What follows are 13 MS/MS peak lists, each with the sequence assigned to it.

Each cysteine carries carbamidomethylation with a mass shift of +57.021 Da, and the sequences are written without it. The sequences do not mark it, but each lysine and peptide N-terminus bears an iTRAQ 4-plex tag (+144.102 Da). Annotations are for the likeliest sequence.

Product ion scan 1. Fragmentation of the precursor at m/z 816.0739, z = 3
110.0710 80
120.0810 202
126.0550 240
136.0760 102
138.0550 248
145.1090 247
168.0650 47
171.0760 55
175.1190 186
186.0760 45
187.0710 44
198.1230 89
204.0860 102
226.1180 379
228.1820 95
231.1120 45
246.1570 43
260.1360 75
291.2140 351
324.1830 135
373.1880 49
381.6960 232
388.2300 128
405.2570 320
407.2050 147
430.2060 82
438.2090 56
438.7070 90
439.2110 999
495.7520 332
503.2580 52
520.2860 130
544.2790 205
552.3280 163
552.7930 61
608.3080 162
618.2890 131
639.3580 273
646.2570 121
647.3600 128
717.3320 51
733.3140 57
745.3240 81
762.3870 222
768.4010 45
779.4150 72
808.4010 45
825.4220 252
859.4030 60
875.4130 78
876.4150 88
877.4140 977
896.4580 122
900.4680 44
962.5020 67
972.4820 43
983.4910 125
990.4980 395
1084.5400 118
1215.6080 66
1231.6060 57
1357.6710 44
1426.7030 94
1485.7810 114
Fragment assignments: 120.0810 = Imm-F; 145.1090 = tag ion; 187.0710 = internal GE; 198.1230 = internal PQ-CO; 226.1180 = internal PQ; 260.1360 = b1; 291.2140 = y1; 324.1830 = b3^2; 373.1880 = b4-NH3^2; 381.6960 = b4^2; 388.2300 = y2-NH3; 405.2570 = y2; 430.2060 = b5-H2O^2; 439.2110 = b5^2; 495.7520 = b6^2; 503.2580 = internal KDD; 544.2790 = b7^2; 552.3280 = y3; 608.3080 = b8^2; 618.2890 = internal KDDD; 639.3580 = y4; 647.3600 = b3; 762.3870 = b4; 768.4010 = y5; 808.4010 = y6-NH3; 825.4220 = y6; 859.4030 = b5-H2O; 877.4140 = b5; 896.4580 = y7; 962.5020 = a6; 972.4820 = b6-H2O; 983.4910 = y8; 990.4980 = b6; 1084.5400 = y9; 1215.6080 = b8; 1231.6060 = y10
Proposed peptide: DKDDDLPQFTSAGESFNK
Reliability: almost certain, 99%
Chemical formula: C98[13C]9H164N25[15N]3O37
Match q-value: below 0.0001
Stretches of unproven order: K2-D3

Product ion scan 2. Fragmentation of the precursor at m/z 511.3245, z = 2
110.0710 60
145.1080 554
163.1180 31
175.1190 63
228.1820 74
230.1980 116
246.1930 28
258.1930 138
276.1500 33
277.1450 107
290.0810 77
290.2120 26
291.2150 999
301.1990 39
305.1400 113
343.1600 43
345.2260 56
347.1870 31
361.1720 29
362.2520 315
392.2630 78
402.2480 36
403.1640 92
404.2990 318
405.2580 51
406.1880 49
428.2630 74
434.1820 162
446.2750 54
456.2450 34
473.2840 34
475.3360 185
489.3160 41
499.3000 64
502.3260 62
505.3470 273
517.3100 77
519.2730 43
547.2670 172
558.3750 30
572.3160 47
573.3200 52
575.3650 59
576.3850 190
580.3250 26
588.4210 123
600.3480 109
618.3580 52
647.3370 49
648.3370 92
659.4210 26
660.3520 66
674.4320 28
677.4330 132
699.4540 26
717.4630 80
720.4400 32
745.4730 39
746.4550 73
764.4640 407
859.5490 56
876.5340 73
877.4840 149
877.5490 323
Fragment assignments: 145.1080 = tag ion; 230.1980 = a1; 258.1930 = b1; 291.2150 = y1; 345.2260 = b2; 361.1720 = internal STAT; 404.2990 = y2; 428.2630 = b3-H2O; 446.2750 = b3; 489.3160 = a4; 499.3000 = b4-H2O; 502.3260 = p-H2O^2; 505.3470 = y3; 517.3100 = b4; 558.3750 = y4-H2O; 576.3850 = y4; 600.3480 = b5-H2O; 618.3580 = b5; 659.4210 = y5-H2O; 677.4330 = y5; 746.4550 = y6-H2O; 764.4640 = y6
Proposed peptide: LSTATLK
Reliability: highly likely, 90%
Chemical formula: C40[13C]6H84N10[15N]2O13
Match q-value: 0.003
Stretches of unproven order: none

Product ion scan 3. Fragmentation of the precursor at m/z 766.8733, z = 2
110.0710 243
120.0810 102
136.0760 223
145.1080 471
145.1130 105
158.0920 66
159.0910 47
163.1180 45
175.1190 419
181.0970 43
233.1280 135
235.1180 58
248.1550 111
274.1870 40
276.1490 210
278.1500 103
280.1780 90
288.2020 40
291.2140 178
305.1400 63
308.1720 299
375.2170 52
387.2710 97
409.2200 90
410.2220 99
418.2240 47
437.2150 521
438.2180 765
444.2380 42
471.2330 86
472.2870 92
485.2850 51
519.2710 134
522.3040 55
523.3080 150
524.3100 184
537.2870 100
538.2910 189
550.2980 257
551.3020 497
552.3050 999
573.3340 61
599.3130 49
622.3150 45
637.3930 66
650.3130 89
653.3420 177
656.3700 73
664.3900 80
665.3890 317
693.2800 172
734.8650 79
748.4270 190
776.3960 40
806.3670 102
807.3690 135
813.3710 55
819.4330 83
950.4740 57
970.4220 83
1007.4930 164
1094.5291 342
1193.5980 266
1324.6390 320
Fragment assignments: 136.0760 = Imm-Y; 145.1080 = tag ion; 158.0920 = y1-NH3; 175.1190 = y1; 248.1550 = a1; 274.1870 = y2; 276.1490 = b1; 375.2170 = b2; 387.2710 = y3; 444.2380 = b3-H2O; 519.2710 = b4; 573.3340 = y5; 622.3150 = a5; 650.3130 = b5; 656.3700 = y6-CH4SO; 813.3710 = b6; 819.4330 = y7-CH4SO; 950.4740 = y8-CH4SO; 1007.4930 = y9-CH4SO; 1094.5291 = y10-CH4SO; 1193.5980 = y11-CH4SO
Proposed peptide: MVSGMYM[Oxidation]GELVR
Reliability: almost certain, 99%
Chemical formula: C62[13C]3H109N16[15N]O19S3
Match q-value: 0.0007
Stretches of unproven order: S3-G4, G8-E9

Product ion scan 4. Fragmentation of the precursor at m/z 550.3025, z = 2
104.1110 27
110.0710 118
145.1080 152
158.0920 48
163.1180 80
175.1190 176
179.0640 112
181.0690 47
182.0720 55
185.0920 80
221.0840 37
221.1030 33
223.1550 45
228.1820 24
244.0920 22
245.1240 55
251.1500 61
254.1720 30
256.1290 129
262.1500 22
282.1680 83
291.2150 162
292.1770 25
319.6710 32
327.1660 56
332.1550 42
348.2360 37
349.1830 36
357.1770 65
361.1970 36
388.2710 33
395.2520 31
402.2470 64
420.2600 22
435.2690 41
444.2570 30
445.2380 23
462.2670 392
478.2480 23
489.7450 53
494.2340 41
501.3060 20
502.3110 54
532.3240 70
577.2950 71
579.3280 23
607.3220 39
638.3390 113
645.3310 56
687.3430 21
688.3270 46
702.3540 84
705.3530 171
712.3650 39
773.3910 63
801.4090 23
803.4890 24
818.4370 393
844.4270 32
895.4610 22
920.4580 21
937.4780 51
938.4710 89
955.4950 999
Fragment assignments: 110.0710 = Imm-H; 145.1080 = tag ion; 158.0920 = y1-NH3; 175.1190 = y1; 245.1240 = y2-NH3; 254.1720 = a1; 262.1500 = y2; 282.1680 = b1; 319.6710 = b4^2; 332.1550 = y3-NH3; 349.1830 = y3; 357.1770 = internal LQD; 395.2520 = b2; 444.2570 = y4-H2O; 445.2380 = y4-NH3; 462.2670 = y4; 577.2950 = y5; 638.3390 = b4; 687.3430 = y6-H2O; 688.3270 = y6-NH3; 705.3530 = y6; 801.4090 = y7-NH3; 818.4370 = y7
Proposed peptide: HLQDLSSR
Reliability: almost certain, 99%
Chemical formula: C43[13C]3H78N15[15N]O15
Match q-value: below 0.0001
Stretches of unproven order: none

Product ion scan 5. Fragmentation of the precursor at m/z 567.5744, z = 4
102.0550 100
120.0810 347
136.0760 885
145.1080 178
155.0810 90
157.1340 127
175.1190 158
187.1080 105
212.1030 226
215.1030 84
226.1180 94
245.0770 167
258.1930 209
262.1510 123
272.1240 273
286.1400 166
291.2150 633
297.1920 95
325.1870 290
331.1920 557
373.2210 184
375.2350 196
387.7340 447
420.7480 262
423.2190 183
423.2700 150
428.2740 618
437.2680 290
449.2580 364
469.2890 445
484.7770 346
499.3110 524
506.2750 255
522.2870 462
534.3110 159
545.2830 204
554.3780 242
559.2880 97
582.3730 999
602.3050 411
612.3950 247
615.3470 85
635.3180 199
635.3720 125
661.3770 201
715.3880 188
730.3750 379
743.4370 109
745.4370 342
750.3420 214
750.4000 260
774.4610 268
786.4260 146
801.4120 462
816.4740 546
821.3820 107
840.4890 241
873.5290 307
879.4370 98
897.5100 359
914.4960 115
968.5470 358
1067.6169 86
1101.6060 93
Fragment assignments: 136.0760 = Imm-Y; 145.1080 = tag ion; 155.0810 = internal GP; 187.1080 = internal DV-CO; 212.1030 = internal PN; 215.1030 = internal DV; 226.1180 = internal AGP; 258.1930 = b1; 272.1240 = internal GDV; 286.1400 = internal IGD; 291.2150 = y1; 325.1870 = internal PNI; 420.7480 = y6^2; 428.2740 = y2; 449.2580 = y7^2; 469.2890 = b3; 484.7770 = y8^2; 499.3110 = y3; 534.3110 = y9^2; 554.3780 = a4; 559.2880 = internal PNIYA; 582.3730 = b4; 612.3950 = y4; 743.4370 = y5; 745.4370 = b5; 816.4740 = b6; 840.4890 = y6; 897.5100 = y7; 968.5470 = y8; 1067.6169 = y9; 1101.6060 = b9
Proposed peptide: IPNIYAIGDVVAGPMLAHK
Reliability: almost certain, 99%
Chemical formula: C99[13C]6H171N25[15N]2O26S
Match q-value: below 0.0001
Stretches of unproven order: P2-N3, I7-D9

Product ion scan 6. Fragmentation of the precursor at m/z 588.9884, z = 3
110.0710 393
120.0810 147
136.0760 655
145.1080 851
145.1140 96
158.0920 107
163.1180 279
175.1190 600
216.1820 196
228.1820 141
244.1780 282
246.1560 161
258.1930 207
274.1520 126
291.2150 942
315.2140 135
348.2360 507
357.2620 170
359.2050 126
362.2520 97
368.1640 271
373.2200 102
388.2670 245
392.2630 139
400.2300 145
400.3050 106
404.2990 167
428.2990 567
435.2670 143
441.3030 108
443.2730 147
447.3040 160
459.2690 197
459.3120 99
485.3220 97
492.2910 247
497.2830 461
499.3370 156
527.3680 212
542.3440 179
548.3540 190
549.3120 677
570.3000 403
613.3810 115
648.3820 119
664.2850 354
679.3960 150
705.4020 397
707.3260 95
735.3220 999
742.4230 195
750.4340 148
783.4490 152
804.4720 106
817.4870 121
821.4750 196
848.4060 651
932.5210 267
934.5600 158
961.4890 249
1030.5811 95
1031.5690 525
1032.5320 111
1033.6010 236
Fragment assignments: 145.1080 = tag ion; 246.1560 = b1; 291.2150 = y1; 348.2360 = y2; 435.2670 = y3; 492.2910 = y4; 549.3120 = y5; 648.3820 = y6; 664.2850 = b5; 705.4020 = y7; 707.3260 = a6; 735.3220 = b6; 804.4720 = y8; 848.4060 = b7; 961.4890 = b8
Proposed peptide: TSCGNALLVGVGGSGK
Reliability: almost certain, 99%
Chemical formula: C68[13C]6H129N21[15N]2O24S
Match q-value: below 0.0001
Stretches of unproven order: S2-N5

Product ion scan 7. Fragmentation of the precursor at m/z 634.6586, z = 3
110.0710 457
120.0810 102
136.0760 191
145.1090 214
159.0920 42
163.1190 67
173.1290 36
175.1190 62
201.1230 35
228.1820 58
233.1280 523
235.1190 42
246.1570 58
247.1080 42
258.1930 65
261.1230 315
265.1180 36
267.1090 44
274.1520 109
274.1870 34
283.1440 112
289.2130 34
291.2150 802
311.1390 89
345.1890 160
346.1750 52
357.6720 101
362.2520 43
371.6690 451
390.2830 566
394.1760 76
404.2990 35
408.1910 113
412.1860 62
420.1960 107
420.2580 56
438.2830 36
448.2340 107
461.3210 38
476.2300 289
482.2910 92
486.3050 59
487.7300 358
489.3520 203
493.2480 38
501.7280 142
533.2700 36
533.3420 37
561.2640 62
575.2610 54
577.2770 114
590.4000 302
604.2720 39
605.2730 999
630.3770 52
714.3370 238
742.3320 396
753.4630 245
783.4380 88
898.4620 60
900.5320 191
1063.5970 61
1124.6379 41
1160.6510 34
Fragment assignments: 110.0710 = Imm-H; 120.0810 = Imm-F; 136.0760 = Imm-Y; 145.1090 = tag ion; 173.1290 = internal TV-CO; 201.1230 = internal TV; 233.1280 = internal PY-CO; 235.1190 = internal HP; 246.1570 = a1; 247.1080 = internal YT-H2O; 261.1230 = internal PY; 265.1180 = internal YT; 267.1090 = internal EH; 274.1520 = b1; 274.1870 = y1-NH3; 283.1440 = internal YF-CO; 291.2150 = y1; 311.1390 = internal YF; 345.1890 = b2; 371.6690 = b5^2; 390.2830 = y2; 394.1760 = internal FYT-H2O; 408.1910 = internal PYF; 412.1860 = internal FYT; 420.1960 = b6^2; 448.2340 = a3; 476.2300 = b3; 489.3520 = y3; 501.7280 = b7^2; 575.2610 = b8^2; 577.2770 = a4; 590.4000 = y4; 605.2730 = b4; 714.3370 = a5; 742.3320 = b5; 753.4630 = y5; 900.5320 = y6; 1063.5970 = y7; 1160.6510 = y8
Proposed peptide: EAMEHPYFYTVVK
Reliability: almost certain, 99%
Chemical formula: C84[13C]6H132N18[15N]2O23S
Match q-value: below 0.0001
Stretches of unproven order: none

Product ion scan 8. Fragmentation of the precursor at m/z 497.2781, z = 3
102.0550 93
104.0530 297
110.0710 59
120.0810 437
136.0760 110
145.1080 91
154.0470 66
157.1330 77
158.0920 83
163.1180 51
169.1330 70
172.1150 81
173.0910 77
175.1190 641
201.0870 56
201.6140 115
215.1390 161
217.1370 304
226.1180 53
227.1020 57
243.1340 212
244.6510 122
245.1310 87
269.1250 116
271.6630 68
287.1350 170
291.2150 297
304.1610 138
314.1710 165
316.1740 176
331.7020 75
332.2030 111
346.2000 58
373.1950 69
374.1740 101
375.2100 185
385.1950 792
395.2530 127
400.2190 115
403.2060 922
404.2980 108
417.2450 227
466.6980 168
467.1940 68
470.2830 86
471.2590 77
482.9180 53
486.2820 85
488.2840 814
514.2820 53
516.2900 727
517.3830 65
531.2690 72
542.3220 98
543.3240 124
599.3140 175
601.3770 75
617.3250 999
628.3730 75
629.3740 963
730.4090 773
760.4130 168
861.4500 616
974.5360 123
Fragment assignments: 102.0550 = Imm-E; 104.0530 = Imm-M; 145.1080 = tag ion; 158.0920 = y1-NH3; 173.0910 = internal EA-CO; 175.1190 = y1; 201.0870 = internal EA; 215.1390 = internal LE-CO; 217.1370 = internal IM-CO; 243.1340 = internal LE; 245.1310 = internal IM; 287.1350 = y2-NH3; 304.1610 = y2; 314.1710 = internal LEA; 316.1740 = b2; 374.1740 = internal MLE; 375.2100 = a3; 385.1950 = b3-H2O; 400.2190 = y3-NH3; 403.2060 = b3; 417.2450 = y3; 471.2590 = y4-NH3; 488.2840 = y4; 516.2900 = b4; 599.3140 = y5-H2O; 601.3770 = a5; 617.3250 = y5; 629.3740 = b5; 730.4090 = y6; 760.4130 = b6; 861.4500 = y7; 974.5360 = y8
Proposed peptide: GNSIIMLEALER
Reliability: almost certain, 99%
Chemical formula: C61[13C]3H112N17[15N]O20S
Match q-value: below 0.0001
Stretches of unproven order: G1-N2

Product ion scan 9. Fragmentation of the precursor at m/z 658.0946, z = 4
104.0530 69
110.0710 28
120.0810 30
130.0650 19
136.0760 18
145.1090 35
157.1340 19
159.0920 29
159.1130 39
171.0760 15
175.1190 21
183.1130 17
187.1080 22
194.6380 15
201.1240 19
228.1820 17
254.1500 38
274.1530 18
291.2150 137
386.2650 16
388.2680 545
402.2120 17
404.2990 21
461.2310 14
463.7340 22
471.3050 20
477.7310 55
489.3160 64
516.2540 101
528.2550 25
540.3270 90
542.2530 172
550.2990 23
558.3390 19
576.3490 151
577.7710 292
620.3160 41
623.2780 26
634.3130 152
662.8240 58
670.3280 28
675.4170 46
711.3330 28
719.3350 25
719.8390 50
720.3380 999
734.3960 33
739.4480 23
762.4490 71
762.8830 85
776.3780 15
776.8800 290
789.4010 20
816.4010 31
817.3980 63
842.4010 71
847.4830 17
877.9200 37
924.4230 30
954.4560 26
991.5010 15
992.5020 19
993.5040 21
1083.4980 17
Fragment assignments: 104.0530 = Imm-M; 110.0710 = Imm-H; 120.0810 = Imm-F; 145.1090 = tag ion; 159.1130 = internal SV-CO; 183.1130 = internal LS-H2O; 187.1080 = internal SV; 194.6380 = y2^2; 201.1240 = internal LS; 274.1530 = b1; 291.2150 = y1; 388.2680 = y2; 402.2120 = b3; 471.3050 = y3-H2O; 477.7310 = b8^2; 489.3160 = y3; 516.2540 = b4; 542.2530 = b9^2; 558.3390 = y4-H2O; 576.3490 = y4; 577.7710 = b10^2; 634.3130 = b11^2; 662.8240 = b12^2; 670.3280 = b6; 675.4170 = y5; 711.3330 = b13-H2O^2; 720.3380 = b13^2; 762.4490 = y6; 776.8800 = b14^2; 789.4010 = a7; 817.3980 = b7; 842.4010 = b15^2; 877.9200 = b16^2; 954.4560 = b8; 1083.4980 = b9
Proposed peptide: EGANPGFHEAIGDIMALSVSTPK
Reliability: almost certain, 99%
Chemical formula: C110[13C]6H185N29[15N]2O36S
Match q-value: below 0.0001
Stretches of unproven order: G2-A3, P5-G6

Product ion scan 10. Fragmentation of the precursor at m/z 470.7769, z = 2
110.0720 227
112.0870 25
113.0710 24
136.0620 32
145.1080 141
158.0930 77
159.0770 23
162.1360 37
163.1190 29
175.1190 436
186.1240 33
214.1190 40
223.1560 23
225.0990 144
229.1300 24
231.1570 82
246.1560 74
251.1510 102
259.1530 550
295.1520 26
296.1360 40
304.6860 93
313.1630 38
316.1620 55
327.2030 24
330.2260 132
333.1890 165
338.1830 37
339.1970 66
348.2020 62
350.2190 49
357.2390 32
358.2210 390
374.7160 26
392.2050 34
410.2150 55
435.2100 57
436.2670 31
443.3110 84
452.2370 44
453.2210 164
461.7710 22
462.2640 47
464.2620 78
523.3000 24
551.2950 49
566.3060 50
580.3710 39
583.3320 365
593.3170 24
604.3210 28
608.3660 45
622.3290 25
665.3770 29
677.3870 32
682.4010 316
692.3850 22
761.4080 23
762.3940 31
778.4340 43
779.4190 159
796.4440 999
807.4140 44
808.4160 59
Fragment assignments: 110.0720 = Imm-H; 112.0870 = Imm-R-NH3; 145.1080 = tag ion; 158.0930 = y1-NH3; 159.0770 = internal SA; 175.1190 = y1; 223.1560 = internal LH-CO; 225.0990 = internal HS; 229.1300 = y2-NH3; 231.1570 = a1; 246.1560 = y2; 251.1510 = internal LH; 259.1530 = b1; 296.1360 = internal HSA; 304.6860 = b4^2; 316.1620 = y3-NH3; 330.2260 = a2; 333.1890 = y3; 338.1830 = internal LHS; 339.1970 = b5-H2O^2; 348.2020 = b5^2; 350.2190 = internal VLH; 358.2210 = b2; 374.7160 = b6-H2O^2; 443.3110 = a3; 452.2370 = y4-H2O; 453.2210 = y4-NH3; 461.7710 = p-H2O^2; 462.2640 = p-NH3^2; 566.3060 = y5-NH3; 580.3710 = a4; 583.3320 = y5; 608.3660 = b4; 665.3770 = y6-NH3; 677.3870 = b5-H2O; 682.4010 = y6
Proposed peptide: NVLHSAR
Reliability: almost certain, 99%
Chemical formula: C37[13C]3H69N14[15N]O11
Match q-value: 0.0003
Stretches of unproven order: L3-H4

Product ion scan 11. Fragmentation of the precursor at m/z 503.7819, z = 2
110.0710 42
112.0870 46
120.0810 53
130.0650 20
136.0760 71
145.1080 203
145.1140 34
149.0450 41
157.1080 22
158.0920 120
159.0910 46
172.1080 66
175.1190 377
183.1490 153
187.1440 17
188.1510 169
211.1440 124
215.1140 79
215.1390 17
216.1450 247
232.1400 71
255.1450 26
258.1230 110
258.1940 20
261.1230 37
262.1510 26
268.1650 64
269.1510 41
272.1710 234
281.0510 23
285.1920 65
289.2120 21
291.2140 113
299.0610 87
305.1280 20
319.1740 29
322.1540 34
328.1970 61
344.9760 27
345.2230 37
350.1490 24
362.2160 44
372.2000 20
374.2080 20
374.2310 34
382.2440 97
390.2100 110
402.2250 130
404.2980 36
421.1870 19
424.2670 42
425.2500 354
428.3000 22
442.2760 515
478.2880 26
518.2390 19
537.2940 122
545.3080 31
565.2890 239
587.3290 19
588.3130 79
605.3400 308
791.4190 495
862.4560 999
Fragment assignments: 112.0870 = Imm-R-NH3; 136.0760 = Imm-Y; 145.1080 = tag ion; 157.1080 = y1-H2O; 158.0920 = y1-NH3; 159.0910 = Imm-W; 175.1190 = y1; 183.1490 = internal PL-CO; 188.1510 = a1; 211.1440 = internal PL; 215.1140 = y2-NH3; 216.1450 = b1; 232.1400 = y2; 261.1230 = internal YP; 268.1650 = internal PLG; 322.1540 = internal WY-CO; 328.1970 = y3-NH3; 345.2230 = y3; 350.1490 = internal WY; 374.2080 = internal YPL; 374.2310 = a2; 402.2250 = b2; 424.2670 = y4-H2O; 425.2500 = y4-NH3; 442.2760 = y4; 537.2940 = a3; 565.2890 = b3; 588.3130 = y5-NH3; 605.3400 = y5; 791.4190 = y6
Proposed peptide: AWYPLGR
Reliability: almost certain, 99%
Chemical formula: C46[13C]3H71N12[15N]O10
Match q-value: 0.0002
Stretches of unproven order: none

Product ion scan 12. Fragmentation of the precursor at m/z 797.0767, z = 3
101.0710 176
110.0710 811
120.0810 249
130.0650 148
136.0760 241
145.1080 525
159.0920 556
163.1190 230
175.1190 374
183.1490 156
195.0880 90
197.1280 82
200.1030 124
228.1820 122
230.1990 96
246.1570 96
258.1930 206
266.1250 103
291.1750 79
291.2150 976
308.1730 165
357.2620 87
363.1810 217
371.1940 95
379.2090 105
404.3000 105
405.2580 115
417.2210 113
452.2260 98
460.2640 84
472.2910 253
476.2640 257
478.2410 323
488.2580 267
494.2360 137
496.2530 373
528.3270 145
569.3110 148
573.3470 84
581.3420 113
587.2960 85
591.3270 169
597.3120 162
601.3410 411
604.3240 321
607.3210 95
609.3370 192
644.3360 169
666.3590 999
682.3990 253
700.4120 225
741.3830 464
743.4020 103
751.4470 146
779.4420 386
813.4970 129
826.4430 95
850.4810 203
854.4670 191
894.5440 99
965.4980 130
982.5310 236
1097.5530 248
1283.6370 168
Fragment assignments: 101.0710 = Imm-Q; 110.0710 = Imm-H; 136.0760 = Imm-Y; 145.1080 = tag ion; 159.0920 = Imm-W; 175.1190 = y1; 200.1030 = internal AQ; 266.1250 = internal HQ; 308.1730 = b1; 363.1810 = y3; 371.1940 = y6^2; 379.2090 = internal QLH; 476.2640 = y4; 478.2410 = b3-H2O; 494.2360 = internal DQLH; 496.2530 = b3; 581.3420 = a4; 587.2960 = y5-NH3; 591.3270 = b4-H2O; 604.3240 = y5; 609.3370 = b4; 666.3590 = b5; 741.3830 = y6; 751.4470 = a6; 779.4420 = b6; 850.4810 = b7; 854.4670 = y7; 965.4980 = y8-NH3; 982.5310 = y8; 1097.5530 = y9; 1283.6370 = y10
Proposed peptide: YSTIGLAQQWDQLHQLGMR
Reliability: almost certain, 99%
Chemical formula: C103[13C]3H165N30[15N]O30S
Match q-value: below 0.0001
Stretches of unproven order: S2-T3, G17-M18

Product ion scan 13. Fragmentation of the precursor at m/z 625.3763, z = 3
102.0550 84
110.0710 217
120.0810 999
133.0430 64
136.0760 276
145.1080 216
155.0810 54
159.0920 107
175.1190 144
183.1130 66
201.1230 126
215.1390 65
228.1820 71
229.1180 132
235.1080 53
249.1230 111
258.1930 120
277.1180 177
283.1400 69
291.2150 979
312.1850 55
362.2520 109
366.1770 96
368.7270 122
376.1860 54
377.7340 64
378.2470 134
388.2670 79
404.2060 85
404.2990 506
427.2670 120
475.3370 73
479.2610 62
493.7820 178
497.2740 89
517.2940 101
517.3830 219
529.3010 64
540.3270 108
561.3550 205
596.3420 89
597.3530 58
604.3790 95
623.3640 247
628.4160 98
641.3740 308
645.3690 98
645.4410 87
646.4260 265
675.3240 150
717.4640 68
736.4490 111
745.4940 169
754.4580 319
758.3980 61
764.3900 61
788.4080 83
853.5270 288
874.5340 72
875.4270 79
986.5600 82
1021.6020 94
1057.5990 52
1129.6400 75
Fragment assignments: 102.0550 = Imm-E; 120.0810 = Imm-F; 145.1080 = tag ion; 155.0810 = internal PG; 201.1230 = internal EV-CO; 215.1390 = internal TL; 229.1180 = internal EV; 249.1230 = internal FE-CO; 258.1930 = b1; 277.1180 = internal FE; 283.1400 = internal PGGA; 291.2150 = y1; 376.1860 = internal VFE; 404.2990 = y2; 497.2740 = internal PGGATL; 517.3830 = y3; 540.3270 = b5; 623.3640 = b6-H2O; 628.4160 = y4-H2O; 641.3740 = b6; 646.4260 = y4; 736.4490 = b7-H2O; 745.4940 = y5; 754.4580 = b7; 853.5270 = b8; 874.5340 = y6; 1021.6020 = y7; 1129.6400 = b10
Proposed peptide: IPGGATLVFEVELLK
Reliability: almost certain, 99%
Chemical formula: C83[13C]6H148N18[15N]2O23
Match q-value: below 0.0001
Stretches of unproven order: P2-A5

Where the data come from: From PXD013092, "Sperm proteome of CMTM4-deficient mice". The sample was taken from Mus musculus. Experimental condition: material: sperm; itraq mix: Cmtm4 knockout and wild type. The protein sample was treated with trypsin for digestion. Run on Q Exactive.